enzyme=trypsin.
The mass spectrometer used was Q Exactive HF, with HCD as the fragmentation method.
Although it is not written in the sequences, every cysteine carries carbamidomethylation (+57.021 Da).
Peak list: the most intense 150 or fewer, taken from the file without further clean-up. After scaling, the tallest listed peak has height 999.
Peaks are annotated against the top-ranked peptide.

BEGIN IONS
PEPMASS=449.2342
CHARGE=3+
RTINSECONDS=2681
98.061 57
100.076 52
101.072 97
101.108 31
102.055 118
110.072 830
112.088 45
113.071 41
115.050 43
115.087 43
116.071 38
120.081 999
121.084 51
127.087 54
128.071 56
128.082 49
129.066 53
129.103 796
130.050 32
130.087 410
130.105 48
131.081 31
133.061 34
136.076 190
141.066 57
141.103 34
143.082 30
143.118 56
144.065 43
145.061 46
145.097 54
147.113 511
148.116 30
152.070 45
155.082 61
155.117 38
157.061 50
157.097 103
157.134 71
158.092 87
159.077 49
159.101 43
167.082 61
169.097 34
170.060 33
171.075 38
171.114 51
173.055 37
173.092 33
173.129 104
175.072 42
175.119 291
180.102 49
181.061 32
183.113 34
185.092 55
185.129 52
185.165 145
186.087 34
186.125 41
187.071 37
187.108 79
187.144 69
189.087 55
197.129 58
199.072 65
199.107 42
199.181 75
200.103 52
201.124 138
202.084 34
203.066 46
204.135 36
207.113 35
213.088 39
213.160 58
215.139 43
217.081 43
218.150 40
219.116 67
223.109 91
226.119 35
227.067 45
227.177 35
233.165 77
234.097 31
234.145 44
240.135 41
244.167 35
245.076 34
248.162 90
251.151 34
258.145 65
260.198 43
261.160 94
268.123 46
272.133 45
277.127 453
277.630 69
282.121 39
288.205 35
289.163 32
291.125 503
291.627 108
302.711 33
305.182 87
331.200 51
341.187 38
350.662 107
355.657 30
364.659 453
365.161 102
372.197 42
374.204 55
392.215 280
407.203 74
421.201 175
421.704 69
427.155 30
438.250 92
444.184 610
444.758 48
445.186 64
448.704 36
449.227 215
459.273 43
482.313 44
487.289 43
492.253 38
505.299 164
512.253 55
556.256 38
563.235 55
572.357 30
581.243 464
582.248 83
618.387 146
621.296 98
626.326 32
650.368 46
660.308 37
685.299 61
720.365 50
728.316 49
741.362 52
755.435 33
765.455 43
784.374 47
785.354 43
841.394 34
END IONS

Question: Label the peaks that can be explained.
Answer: 147.113 -> y1 | 248.162 -> y2 | 305.182 -> y3 | 392.215 -> y4 | 505.299 -> y5 | 618.387 -> y6 | 765.455 -> y7 | 272.133 -> b2 | 444.184 -> b4 | 581.243 -> b5 | 291.125 -> b5 2+ | 728.316 -> b6 | 364.659 -> b6 2+ | 841.394 -> b7 | 421.201 -> b7 2+ | 129.103 -> y1-H2O | 130.087 -> y1-NH3 | 116.071 -> y2-NH3 2+ | 374.204 -> y4-H2O | 487.289 -> y5-H2O | 427.155 -> b4-NH3 | 563.235 -> b5-H2O | 282.121 -> b5-H2O 2+ | 355.657 -> b6-H2O 2+ | 512.253 -> b9-H2O 2+ | 131.081 -> int GT-CO | 141.066 -> int GT-H2O | 145.061 -> int SG | 159.077 -> int GT | 173.055 -> int DG | 173.129 -> int IS-CO | 183.113 -> int IS-H2O | 199.181 -> int LI-CO | 201.124 -> int IS | 227.177 -> int LI | 233.165 -> int FL-CO | 240.135 -> int ISG-H2O | 258.145 -> int ISG | 261.160 -> int FL | 101.108 -> imm K | 110.072 -> imm H | 112.088 -> imm R-NH3 | 120.081 -> imm F | 121.084 -> imm F 13C | 130.105 -> y1-H2O 13C | 148.116 -> y1 13C | 291.627 -> b5 2+ 13C | 365.161 -> b6 2+ 13C | 421.704 -> b7 2+ 13C | 445.186 -> b4 13C | 582.248 -> b5 13C

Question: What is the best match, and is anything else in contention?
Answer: {"RDGDHFLISGTK": "secure"}

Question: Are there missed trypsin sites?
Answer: The number of missed sites is 1: after R1.

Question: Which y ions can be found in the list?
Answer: y1, y2, y3, y4, y5, y6 and y7.

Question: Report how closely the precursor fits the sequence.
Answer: Theoretical m/z 449.2335; mass error +1.6 ppm.

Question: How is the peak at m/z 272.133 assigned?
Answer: The peak at m/z 272.133 comes from b2, that is, the first 2 residues (RD), charge 1+.